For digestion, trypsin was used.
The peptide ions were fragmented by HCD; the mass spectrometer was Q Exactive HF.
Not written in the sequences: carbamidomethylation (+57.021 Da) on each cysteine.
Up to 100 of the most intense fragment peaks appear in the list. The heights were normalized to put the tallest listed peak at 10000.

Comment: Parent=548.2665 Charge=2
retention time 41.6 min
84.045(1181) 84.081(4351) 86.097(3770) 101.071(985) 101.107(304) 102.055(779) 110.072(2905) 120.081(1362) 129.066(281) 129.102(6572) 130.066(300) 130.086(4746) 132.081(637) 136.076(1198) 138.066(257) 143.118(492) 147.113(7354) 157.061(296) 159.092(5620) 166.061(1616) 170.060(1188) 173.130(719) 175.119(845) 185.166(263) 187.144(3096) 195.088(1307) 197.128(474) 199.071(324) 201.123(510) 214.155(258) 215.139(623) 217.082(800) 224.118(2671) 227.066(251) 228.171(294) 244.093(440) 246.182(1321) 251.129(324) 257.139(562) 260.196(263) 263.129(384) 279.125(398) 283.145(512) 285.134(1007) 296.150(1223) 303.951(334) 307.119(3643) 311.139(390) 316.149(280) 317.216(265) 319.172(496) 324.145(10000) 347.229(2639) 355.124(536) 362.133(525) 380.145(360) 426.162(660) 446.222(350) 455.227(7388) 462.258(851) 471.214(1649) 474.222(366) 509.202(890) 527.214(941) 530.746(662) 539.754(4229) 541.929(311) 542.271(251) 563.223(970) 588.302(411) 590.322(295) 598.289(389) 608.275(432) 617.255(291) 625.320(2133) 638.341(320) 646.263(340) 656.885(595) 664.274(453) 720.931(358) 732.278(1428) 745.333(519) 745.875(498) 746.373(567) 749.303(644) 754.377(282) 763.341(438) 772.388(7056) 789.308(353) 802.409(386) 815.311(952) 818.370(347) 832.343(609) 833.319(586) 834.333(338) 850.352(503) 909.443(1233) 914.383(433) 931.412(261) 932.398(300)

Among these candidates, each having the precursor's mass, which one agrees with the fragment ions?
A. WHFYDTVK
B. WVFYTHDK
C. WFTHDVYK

A.

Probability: 99%
Marked peaks: 324.15 = b2+, 455.23 = y7++, 147.11 = y1+, 772.39 = y6+, 129.10 = y1-H2O+, 159.09 = immonium W, 130.09 = y1-NH3+, 84.08 = immonium K-NH3, 539.75 = precursor-NH3++, 110.07 = immonium H, 347.23 = y3+, 625.32 = y5+, 471.21 = b3+, 120.08 = immonium F, 246.18 = y2+, 909.44 = y7+, 296.15 = a2+, 136.08 = immonium Y, 285.13 = internal HF, 563.22 = internal HFYD, 527.21 = internal FYDT, 462.26 = y4+, 217.08 = internal DT, 173.13 = internal TV-CO, 749.30 = b5+, 832.34 = b6-H2O+, 257.14 = internal HF-CO, 362.13 = internal YDT-H2O, 283.15 = internal FY-CO, 201.12 = internal TV, 850.35 = b6+, 311.14 = internal FY, 380.15 = internal YDT, 446.22 = y7-H2O++, 199.07 = internal DT-H2O, 101.11 = immonium K, 228.17 = y2-H2O+, 754.38 = y6-H2O+, 316.15 = internal DTV, 931.41 = b7-H2O+